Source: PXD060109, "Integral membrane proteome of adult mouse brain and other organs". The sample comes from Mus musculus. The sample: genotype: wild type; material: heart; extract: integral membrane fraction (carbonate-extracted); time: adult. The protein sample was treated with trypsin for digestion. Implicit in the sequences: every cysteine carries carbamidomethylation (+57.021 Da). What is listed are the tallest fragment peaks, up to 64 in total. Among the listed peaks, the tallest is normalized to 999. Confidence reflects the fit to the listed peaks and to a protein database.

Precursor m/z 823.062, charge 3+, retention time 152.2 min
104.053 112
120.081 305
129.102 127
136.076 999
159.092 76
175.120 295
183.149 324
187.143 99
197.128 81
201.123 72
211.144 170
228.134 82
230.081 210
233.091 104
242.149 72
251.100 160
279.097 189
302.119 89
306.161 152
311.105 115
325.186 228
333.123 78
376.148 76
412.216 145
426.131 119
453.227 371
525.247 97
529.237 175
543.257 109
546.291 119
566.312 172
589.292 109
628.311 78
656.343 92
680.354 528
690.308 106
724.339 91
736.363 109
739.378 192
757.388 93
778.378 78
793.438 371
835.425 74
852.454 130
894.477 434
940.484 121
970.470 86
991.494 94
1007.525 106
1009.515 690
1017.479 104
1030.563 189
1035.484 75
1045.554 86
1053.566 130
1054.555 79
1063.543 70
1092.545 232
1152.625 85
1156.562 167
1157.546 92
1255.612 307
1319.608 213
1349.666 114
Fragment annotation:
175.120: y1
306.161: y2
453.227: y3
566.312: y4
680.354: y5
793.438: y6
894.477: y7
1009.515: y8
1156.562: y9
1319.608: y10
279.097: b2
376.148: b3
690.308: b6
1035.484: b9
991.494: y8-18
1092.545: y9-64
1255.612: y10-64
1017.479: b9-18
251.100: a2
183.149: internal PI-28
211.144: internal PI
228.134: internal IN
311.105: internal YM[Oxidation]
325.186: internal PIN
333.123: internal NSM
412.216: internal PINS
426.131: internal YM[Oxidation]D
543.257: internal PINSM
656.343: internal PINSML
104.053: Imm-M
120.081: Imm-F
136.076: Imm-Y
Best match: YDPINSMLTIYM[Oxidation]DTLNIFMR (confidence 0.99)
Calculated mass: 2466.1633 Da
Cleavages seen: 14 of 19
Source protein: Growth hormone-inducible transmembrane protein (Ghitm, Q91VC9)
Species: Mus musculus
Precursor neutral mass: 2466.164 Da
Residues whose order the peaks leave open: Y1-D2, I4-S6, M7-T9